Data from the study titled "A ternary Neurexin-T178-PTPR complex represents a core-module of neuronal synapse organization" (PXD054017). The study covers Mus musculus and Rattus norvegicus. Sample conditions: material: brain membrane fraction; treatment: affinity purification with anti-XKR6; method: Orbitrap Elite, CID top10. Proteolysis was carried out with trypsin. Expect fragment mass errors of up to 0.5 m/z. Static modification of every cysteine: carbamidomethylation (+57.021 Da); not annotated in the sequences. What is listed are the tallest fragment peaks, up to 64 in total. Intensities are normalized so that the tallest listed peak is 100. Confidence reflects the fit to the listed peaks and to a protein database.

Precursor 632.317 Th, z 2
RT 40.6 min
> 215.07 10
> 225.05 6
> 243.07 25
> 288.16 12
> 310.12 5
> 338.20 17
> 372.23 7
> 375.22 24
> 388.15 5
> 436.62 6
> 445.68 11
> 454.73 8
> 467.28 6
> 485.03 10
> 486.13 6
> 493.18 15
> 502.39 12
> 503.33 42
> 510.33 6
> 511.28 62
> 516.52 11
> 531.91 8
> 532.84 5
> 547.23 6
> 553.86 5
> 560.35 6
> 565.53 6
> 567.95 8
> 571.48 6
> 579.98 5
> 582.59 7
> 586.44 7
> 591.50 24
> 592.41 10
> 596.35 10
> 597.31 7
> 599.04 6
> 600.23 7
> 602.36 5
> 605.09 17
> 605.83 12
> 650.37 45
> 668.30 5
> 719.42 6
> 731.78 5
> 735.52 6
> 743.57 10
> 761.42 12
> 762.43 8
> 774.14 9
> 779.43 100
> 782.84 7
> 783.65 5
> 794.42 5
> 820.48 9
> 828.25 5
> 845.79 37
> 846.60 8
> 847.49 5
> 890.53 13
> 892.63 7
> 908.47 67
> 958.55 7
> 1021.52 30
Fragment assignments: 779.43 [y6], 908.47 [y7], 511.28 [y8++], 650.37 [y5], 503.33 [y4], 1021.52 [y8], 243.07 [b2], 375.22 [y3], 338.20 [b3-H2O], 890.53 [y7-H2O], 761.42 [b6 or y6-H2O], 502.39 [y8-H2O++], 288.16 [y2], 596.35 [b5-H2O], 215.07 [a2], 454.73 [y7++], 567.95 [y9++], 958.55 [b8-H2O], 467.28 [b4-H2O]
Peptide: ELLEEM[Oxidation]QSLR
Confidence in the match: 99%
Alternatives: none in contention
Elemental formula: C52H90N14O20S
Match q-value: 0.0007
From protein: Serine/threonine-protein kinase MRCK beta (Cdc42bpb, Q7TT50)
Location: 920-929
Taxon: Mus musculus
Stretches of unproven order: L9-R10